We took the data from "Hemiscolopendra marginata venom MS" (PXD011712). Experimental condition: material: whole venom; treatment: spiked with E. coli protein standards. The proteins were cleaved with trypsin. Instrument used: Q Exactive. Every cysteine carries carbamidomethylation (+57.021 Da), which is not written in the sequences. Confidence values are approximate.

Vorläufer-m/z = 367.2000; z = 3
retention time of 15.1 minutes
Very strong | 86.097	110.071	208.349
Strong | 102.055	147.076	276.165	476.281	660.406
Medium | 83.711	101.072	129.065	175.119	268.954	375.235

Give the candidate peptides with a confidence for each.
1. SSQHALTVTR 99%

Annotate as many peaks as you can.
86.097,imm. L/I
101.072,imm. Q
110.071,imm. H
147.076,a2
175.119,y1
276.165,y2
375.235,y3
476.281,y4
660.406,y6